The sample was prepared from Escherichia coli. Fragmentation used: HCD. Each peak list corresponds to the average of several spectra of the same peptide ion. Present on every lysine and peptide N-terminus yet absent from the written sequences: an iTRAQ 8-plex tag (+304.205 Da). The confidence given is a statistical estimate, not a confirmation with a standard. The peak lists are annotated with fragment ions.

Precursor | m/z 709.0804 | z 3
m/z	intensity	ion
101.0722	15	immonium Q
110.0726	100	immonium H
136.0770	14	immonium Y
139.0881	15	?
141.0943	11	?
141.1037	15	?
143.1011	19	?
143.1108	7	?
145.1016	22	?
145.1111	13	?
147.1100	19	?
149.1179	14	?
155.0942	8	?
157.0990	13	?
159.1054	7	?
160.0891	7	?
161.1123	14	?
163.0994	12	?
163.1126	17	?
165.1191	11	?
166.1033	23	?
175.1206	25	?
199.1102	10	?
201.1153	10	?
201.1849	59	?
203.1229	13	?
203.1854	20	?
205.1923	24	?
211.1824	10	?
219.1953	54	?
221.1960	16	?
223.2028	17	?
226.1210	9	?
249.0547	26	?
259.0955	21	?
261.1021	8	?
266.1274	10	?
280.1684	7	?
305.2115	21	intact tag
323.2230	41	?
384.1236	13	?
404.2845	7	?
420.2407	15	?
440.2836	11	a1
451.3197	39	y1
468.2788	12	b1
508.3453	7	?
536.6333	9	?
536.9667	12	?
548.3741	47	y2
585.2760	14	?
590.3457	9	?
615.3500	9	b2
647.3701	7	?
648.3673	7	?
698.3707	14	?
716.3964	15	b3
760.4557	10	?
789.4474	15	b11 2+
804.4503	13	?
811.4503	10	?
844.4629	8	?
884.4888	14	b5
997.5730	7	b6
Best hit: YFTPALTTIHQPK
How sure: 99%
Mods: only the fixed ones
Elemental formula: C86[13C]14H157N23[15N]2O25
Theoretical neutral mass: 2124.2193 Da
Share of listed intensity explained: 29%
Backbone bonds with an ion: 7 of 12